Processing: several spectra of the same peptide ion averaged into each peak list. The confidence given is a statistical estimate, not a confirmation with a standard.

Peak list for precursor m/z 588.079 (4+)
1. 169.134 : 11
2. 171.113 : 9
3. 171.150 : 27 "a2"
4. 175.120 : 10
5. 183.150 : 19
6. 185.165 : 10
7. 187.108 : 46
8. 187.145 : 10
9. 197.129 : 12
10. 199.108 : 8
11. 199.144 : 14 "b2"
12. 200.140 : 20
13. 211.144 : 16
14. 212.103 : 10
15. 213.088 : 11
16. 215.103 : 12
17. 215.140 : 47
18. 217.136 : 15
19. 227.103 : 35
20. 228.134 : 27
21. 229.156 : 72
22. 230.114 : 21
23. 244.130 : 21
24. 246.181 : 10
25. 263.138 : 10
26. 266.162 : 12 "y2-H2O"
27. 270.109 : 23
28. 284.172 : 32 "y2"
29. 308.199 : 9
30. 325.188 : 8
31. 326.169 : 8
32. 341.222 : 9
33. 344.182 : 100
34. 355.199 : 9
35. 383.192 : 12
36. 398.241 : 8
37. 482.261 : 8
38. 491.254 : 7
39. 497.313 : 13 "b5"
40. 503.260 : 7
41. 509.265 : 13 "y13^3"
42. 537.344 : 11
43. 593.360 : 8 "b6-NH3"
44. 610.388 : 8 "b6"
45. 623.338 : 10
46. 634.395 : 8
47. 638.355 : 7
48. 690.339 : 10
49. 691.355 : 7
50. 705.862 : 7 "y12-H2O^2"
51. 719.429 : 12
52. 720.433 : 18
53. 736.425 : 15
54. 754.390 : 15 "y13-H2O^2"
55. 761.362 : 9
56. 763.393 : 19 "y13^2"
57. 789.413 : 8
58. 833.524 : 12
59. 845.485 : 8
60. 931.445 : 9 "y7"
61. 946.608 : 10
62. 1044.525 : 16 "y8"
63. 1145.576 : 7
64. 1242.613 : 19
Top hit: VVLNALLTPGDLVLFDRNN[Deamidated]HK (0.50); or VVLNALLTPGDLVLFDRN[Deamidated]NHK (0.40)
Too few site-determining ions to place the modification firmly.
Protein match: Inducible ornithine decarboxylase (speF, P24169)
Organism: Escherichia coli

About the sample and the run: Sample organism: Escherichia coli. Fragmentation mode: HCD.